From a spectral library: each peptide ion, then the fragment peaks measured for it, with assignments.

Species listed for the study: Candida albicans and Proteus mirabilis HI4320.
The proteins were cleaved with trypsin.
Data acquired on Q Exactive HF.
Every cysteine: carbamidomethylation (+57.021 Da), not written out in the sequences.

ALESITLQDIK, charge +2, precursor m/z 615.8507
120.081 52
129.103 30 y1-H2O
130.066 7
130.087 20 y1-NH3
136.076 19
147.113 35 y1
157.133 100 a2
159.092 20
171.113 8
173.129 20
175.120 12
183.150 9
185.129 52 b2
187.144 51
197.129 15
199.072 13
201.123 12
211.144 9
214.155 9
215.139 24
242.149 9
244.093 16
255.150 16
260.196 26 y2
275.171 12
306.723 8
312.158 8
357.175 12 int. LQD
371.194 8
375.211 21
395.193 14
410.155 10
458.225 14 int. TLQD
503.280 17 y4
511.301 8
663.912 7
691.366 10
717.417 23 y6
823.594 7
830.498 9 y7
1046.576 11 y9
Probability: 0.99

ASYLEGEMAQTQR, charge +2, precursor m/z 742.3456
120.081 2
129.102 3
130.086 2
131.081 1 a2
136.076 100 Imm-Y
141.066 1 b2-H2O
143.081 1
147.113 2
158.092 3 y1-NH3
159.077 3 b2
175.119 12 y1
183.113 2
187.072 2 int. EG
200.104 1 int. AQ
200.139 2
201.124 2
212.103 2 int. QT-H2O
215.139 4 int. LE-CO
216.098 2
216.703 2
219.117 1
223.107 5 int. SY-CO
230.113 2 int. QT
243.133 7 int. LE
249.159 15 int. YL-CO
251.102 4 int. SY
258.108 5
270.107 2
276.132 2
277.121 1
277.154 5 int. YL
286.152 2 y2-NH3
298.104 2
300.157 1 int. LEG
302.803 2
303.176 3 y2
304.129 31 b3-H2O
318.111 2 int. GEM
322.139 11 b3
340.160 1
346.175 2 int. SYL-H2O
364.186 2 int. SYL
386.207 1
387.199 4 y3-NH3
388.150 1
404.225 6 y3
407.229 3 a4
429.143 2
435.224 2 b4
500.176 1
532.283 7 y4
569.264 1
603.322 13 y5
641.363 2
717.332 2 y6-NH3
734.358 17 y6
828.431 2
863.400 6 y7
902.411 2 y8-H2O
903.404 3 y8-NH3
920.425 42 y8
1031.448 5 y9-H2O
1049.466 29 y9
1162.552 9 y10
Probability: 0.99

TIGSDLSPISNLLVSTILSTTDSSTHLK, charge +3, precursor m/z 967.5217
120.081 10
142.123 5
143.118 7
169.133 7
171.078 6
183.150 8 int. PI-CO
185.164 6
187.108 6 int. VS
187.144 100 a2
199.180 7 int. LL-CO
201.123 9 int. LS
202.081 10 int. SN
211.143 6 int. PI
215.139 24 b2
227.177 5 int. LL
242.078 6 int. GSD-H2O
251.151 9 int. HL
260.086 7 int. GSD
272.160 10 b3
284.162 8 y5-H2O^2+
298.176 8 int. LSP
315.167 11 int. ISN
329.111 5
341.223 6
373.173 11 int. IGSD
394.207 7 y7^2+
397.257 17 y3
412.223 11
428.253 8 int. ISNL
438.200 9
456.208 6 b5-H2O
460.202 7
474.221 7 b5
497.308 10
498.308 11 y4
508.282 6
525.306 20 int. PISNL
569.292 5 b6-H2O
585.334 10 y5
586.329 5
621.364 9
638.392 14
656.329 7 b7-H2O
672.369 22 y6
674.340 6 b7
737.453 10
787.389 8 y7
888.440 14 y8
930.418 8
984.497 5
989.490 19 y9
1076.520 37 y10
1085.546 11 b11
1171.593 6 y11-H2O
1189.607 29 y11
1198.638 8 b12
1302.678 10 y12
1403.726 9 y13
1490.763 24 y14
1589.834 12 y15
1702.922 8 y16
1703.900 6
1720.024 5
2803.851 5
Probability: 0.99

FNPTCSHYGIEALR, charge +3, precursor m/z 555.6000
120.081 100 Imm-F
129.103 21
130.086 5
133.043 5 Imm-C(cam)
136.076 62 Imm-Y
138.603 4
143.119 7 int. GI-CO
147.092 4
147.112 7
156.076 3
157.133 4
158.092 7 y1-NH3
171.113 14 int. GI
172.075 5
173.129 5
175.071 4
175.087 10
175.119 33 y1
181.097 4 int. PT-H2O
183.148 8
193.097 7
195.089 5
199.107 5 int. PT
201.124 4
211.143 6
212.102 3 int. NP
215.139 4 int. IE-CO
217.075 6
217.096 39
223.107 3
225.098 6 int. SH
228.066 4
228.133 4
237.123 3
240.135 5
243.135 4 int. IE
245.092 14 b2-NH3
262.118 9 b2
271.177 4 y2-NH3
276.167 4
283.103 4
288.206 6 y2
294.180 3
302.795 6
337.152 3
359.239 14 y3
460.286 9
488.282 14 y4
512.291 5
515.909 3
561.335 13
601.369 6 y5
658.388 42 y6
755.419 4
772.449 4
821.448 29 y7
837.410 4
853.427 3
871.434 4
900.490 4
958.511 9 y8
1045.542 9 y9
1046.563 4
1205.569 5 y10
Probability: 0.99